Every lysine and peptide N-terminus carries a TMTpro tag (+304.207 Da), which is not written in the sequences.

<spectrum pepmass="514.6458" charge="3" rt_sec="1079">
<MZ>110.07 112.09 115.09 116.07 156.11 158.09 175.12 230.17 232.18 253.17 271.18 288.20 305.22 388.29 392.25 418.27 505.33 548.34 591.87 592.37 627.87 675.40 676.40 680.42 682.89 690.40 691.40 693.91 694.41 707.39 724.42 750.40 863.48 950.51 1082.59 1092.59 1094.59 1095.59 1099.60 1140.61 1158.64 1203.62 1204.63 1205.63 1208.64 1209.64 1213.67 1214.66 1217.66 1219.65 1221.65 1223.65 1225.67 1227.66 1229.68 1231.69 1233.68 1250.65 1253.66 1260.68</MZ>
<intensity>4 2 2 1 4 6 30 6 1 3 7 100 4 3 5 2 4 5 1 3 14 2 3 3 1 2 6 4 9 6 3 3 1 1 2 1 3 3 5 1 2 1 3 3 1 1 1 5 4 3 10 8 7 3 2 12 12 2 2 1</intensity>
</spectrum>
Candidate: SLSDKDLR
Assignment confidence: 99%
Chemical formula: C54[13C]14H118N14[15N]4O21; Calculated mass: 1540.9070 Da; Precursor mass error: +5.6 ppm; Explained intensity: 55%; Bond coverage: 6 of 7; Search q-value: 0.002; Neutral mass: 1540.916 Da
Ions assigned: y2 288.20 | y1 175.12 | b6²⁺ 627.87 | y2-NH3 271.18 | b4 707.39 | y1-NH3 158.09 | int(DK) 548.34 | b1 392.25 | b2 505.33 | cleaved tag 305.22 | int(SDKD) 750.40 | b3 592.37 | y4²⁺ 418.27 | b7-H2O²⁺ 675.40 | Imm-R-NH3 112.09

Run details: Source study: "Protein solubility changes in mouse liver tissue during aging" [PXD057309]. Taxon: Mus musculus. Sample conditions: run type: fraction series; material: liver; fraction: 40. Proteolysis: trypsin. Instrument = Orbitrap Exploris 480; fragmentation = HCD.